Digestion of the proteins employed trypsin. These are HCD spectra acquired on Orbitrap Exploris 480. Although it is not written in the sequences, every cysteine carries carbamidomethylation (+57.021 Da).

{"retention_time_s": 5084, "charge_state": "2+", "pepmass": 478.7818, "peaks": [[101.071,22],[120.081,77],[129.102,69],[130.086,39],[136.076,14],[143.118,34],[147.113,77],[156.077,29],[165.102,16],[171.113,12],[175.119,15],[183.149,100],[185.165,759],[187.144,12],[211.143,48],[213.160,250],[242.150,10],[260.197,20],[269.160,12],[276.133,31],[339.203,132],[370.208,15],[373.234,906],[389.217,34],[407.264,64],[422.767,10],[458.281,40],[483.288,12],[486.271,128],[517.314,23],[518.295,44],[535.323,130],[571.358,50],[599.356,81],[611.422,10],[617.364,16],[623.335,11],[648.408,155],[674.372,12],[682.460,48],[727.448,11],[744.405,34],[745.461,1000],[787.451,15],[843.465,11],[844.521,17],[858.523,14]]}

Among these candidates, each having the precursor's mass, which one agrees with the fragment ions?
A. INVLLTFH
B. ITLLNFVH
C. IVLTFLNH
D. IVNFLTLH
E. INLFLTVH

D: IVNFLTLH.

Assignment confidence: high
Peak annotations:
- y1, 156.08
- y2, 269.16
- y3, 370.21
- y4, 483.29
- y4 2+, 242.15
- y6, 744.41
- y7, 843.47
- b2, 213.16
- a2, 185.17
- imm(F), 120.08
Looks chimeric with: IVPLQFLK, charge 2, m/z 479.31; its peaks: y1 147.11, y2 260.20, y3 407.26, y4 535.32, y5 648.41, y6 745.46